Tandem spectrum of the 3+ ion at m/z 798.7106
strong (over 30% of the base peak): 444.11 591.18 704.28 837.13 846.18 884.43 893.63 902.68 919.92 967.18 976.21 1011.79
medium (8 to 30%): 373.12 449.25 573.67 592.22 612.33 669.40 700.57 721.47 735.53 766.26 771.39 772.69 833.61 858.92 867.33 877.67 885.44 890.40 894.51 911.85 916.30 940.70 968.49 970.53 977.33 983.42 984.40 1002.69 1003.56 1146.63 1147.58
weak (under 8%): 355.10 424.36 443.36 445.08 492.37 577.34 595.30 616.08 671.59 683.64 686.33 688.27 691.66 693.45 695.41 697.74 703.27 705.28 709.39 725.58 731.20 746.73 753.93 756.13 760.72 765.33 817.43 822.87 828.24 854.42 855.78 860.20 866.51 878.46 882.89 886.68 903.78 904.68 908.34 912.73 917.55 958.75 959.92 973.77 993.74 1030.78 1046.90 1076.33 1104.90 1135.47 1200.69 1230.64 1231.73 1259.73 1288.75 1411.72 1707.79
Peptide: [Formyl]-SAGEAFIIC[Carbamidomethyl]GTLYVTNGYSGGTK, probable
PTMs: formylation on the N-terminus and carbamidomethylation on C9 | Calculated monoisotopic mass: 2393.1209 Da | Intensity explained: 63% | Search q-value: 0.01
Peak assignments:
- y5, 449.25
- y6 +Y, 612.33
- y7 +G, 669.40
- y9 +TN, 884.43
- y10 +V, 983.42
- y11 +Y, 1146.63
- y11^2+, 573.67
- y12 +L, 1259.73
- y14^2+ +GT, 709.39
- y16^2+ +IC[Carbamidomethyl], 846.18
- y17^2+ +I, 902.68
- y18^2+ +F, 976.21
- y19^2+ +A, 1011.79
- b4, 373.12
- b5 +A, 444.11
- b6 +F, 591.18
- b7 +I, 704.28
- b8 +I, 817.43
- b11 +C[Carbamidomethyl]GT, 1135.47
- b13 +LY, 1411.72
- y6-NH3, 595.30
- y8-H2O, 765.33
- y8-NH3, 766.26
- y9-NH3, 867.33
- y17-H2O^2+, 893.63
- y18-H2O^2+, 967.18
- y19-H2O^2+, 1002.69
- b4-H2O, 355.10
- b7-H2O, 686.33
- b16-H2O, 1707.79
- b16-H2O^2+, 854.42
- b17-H2O^2+, 882.89
- b5 iso1, 445.08
- b6 iso1, 592.22
- b7 iso1, 705.28
- y9 iso1, 885.44
- y10 iso1, 984.40
- y11 iso1, 1147.58

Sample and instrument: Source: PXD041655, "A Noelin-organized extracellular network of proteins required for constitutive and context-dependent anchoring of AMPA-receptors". Species in the dataset: Mus musculus and Rattus norvegicus. Recorded for this sample: method: Orbitrap Elite, nanoLC-MS/MS, CID top-10, positive; genotype: wild type; treatment: affinity purification with anti-His-tag antibody. Digest: trypsin. Tandem mass spectra were obtained by CID. The fragment scans are low resolution (about ±0.5 m/z).